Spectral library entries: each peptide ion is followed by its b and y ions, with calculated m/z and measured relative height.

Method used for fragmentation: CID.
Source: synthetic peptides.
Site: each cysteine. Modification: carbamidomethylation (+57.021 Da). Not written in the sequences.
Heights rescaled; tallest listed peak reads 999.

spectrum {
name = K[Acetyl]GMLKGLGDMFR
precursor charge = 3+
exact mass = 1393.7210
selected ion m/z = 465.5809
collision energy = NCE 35
175.119 = 40 <y1>
227.118 = 30 <y3++>
228.134 = 180 <b2>
236.633 = 10 <b4++>
284.631 = 40 <y4++>
300.681 = 30 <b5++>
313.142 = 30 <y5++>
322.187 = 120 <y2>
329.191 = 40 <b6++>
359.175 = 350 <b3>
369.684 = 50 <y6++>
385.733 = 120 <b7++>
398.195 = 40 <y7++>
414.244 = 50 <b8++>
453.228 = 519 <y3>
471.758 = 30 <b9++>
472.259 = 120 <b4>
518.784 = 310 <y9++>
537.278 = 20 <b10++>
568.255 = 170 <y4>
584.304 = 639 <y10++>
600.354 = 80 <b5>
610.812 = 30 <b11++>
612.815 = 999 <y11++>
625.276 = 809 <y5>
657.375 = 150 <b6>
738.360 = 40 <y6>
770.459 = 90 <b7>
795.382 = 210 <y7>
827.481 = 20 <b8>
923.477 = 20 <y8>
942.508 = 20 <b9>
}

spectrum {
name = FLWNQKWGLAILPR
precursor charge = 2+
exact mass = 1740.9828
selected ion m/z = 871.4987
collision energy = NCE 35
261.160 = 18 <b2>
272.172 = 178 <y2>
370.245 = 36 <y7++>
385.256 = 321 <y3>
447.239 = 36 <b3>
463.285 = 18 <y8++>
498.340 = 196 <y4>
502.261 = 18 <b7++>
527.332 = 107 <y9++>
530.772 = 54 <b8++>
561.282 = 71 <b4>
569.377 = 392 <y5>
587.314 = 107 <b9++>
591.361 = 54 <y10++>
622.832 = 54 <b10++>
648.383 = 161 <y11++>
679.374 = 18 <b11++>
682.461 = 143 <y6>
689.341 = 178 <b5>
735.916 = 446 <b12++>
739.482 = 624 <y7>
741.422 = 820 <y12++>
784.443 = 143 <b13++>
797.964 = 250 <y13++>
817.436 = 321 <b6>
925.562 = 999 <y8>
1003.515 = 196 <b7>
1053.657 = 392 <y9>
1060.536 = 54 <b8>
1173.620 = 143 <b9>
1181.715 = 196 <y10>
1244.657 = 71 <b10>
1295.758 = 125 <y11>
1357.742 = 214 <b11>
1470.826 = 143 <b12>
1481.838 = 89 <y12>
1567.878 = 54 <b13>
1594.922 = 36 <y13>
}

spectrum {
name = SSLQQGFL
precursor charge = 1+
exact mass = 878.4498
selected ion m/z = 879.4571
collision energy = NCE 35
288.155 = 10 <b3>
416.214 = 70 <b4>
464.250 = 180 <y4>
544.273 = 170 <b5>
592.309 = 140 <y5>
601.294 = 120 <b6>
705.393 = 110 <y6>
748.362 = 999 <b7>
}

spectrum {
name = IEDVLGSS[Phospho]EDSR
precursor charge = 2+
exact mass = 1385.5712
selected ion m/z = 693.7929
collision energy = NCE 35
243.134 = 100 <b2>
262.151 = 120 <y2>
358.161 = 260 <b3>
377.178 = 60 <y3>
457.229 = 370 <b4>
465.682 = 30 <y8++>
506.221 = 70 <y4>
515.216 = 30 <y9++>
570.313 = 460 <b5>
572.730 = 50 <y10++>
627.335 = 200 <b6>
637.251 = 50 <y11++>
673.219 = 150 <y5>
714.367 = 30 <b7>
760.251 = 140 <y6>
817.272 = 999 <y7>
930.356 = 490 <y8>
1010.408 = 20 <b9>
1029.425 = 110 <y9>
1125.435 = 90 <b10>
1144.452 = 190 <y10>
}

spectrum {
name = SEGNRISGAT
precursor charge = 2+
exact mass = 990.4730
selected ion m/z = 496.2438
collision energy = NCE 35
191.103 = 50 <y2>
217.082 = 230 <b2>
248.124 = 30 <y3>
274.103 = 20 <b3>
329.169 = 30 <b6++>
335.156 = 150 <y4>
372.685 = 20 <b7++>
388.146 = 60 <b4>
401.196 = 20 <b8++>
436.715 = 999 <b9++>
448.240 = 80 <y5>
452.728 = 20 <y9++>
544.247 = 100 <b5>
604.341 = 50 <y6>
657.331 = 509 <b6>
718.384 = 30 <y7>
744.363 = 320 <b7>
775.406 = 509 <y8>
801.385 = 100 <b8>
872.422 = 450 <b9>
}

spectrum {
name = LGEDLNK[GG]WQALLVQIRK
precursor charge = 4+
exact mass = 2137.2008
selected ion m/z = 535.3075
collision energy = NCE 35
171.113 = 20 <b2>
300.155 = 10 <b3>
322.216 = 10 <y5++>
378.758 = 10 <y6++>
415.182 = 40 <b4>
416.298 = 30 <y3>
418.928 = 30 <y10+++>
435.300 = 20 <y7++>
442.727 = 20 <b7++>
470.819 = 100 <y8++>
499.640 = 30 <y11+++>
544.357 = 40 <y4>
575.349 = 230 <y13+++>
599.796 = 10 <b9++>
613.691 = 150 <y14+++>
627.888 = 190 <y10++>
635.315 = 30 <b10++>
642.309 = 20 <b6>
643.425 = 40 <y5>
656.706 = 260 <y15+++>
675.713 = 999 <y16+++>
748.957 = 30 <y11++>
756.509 = 20 <y6>
805.978 = 20 <y12++>
869.593 = 10 <y7>
884.447 = 20 <b7>
}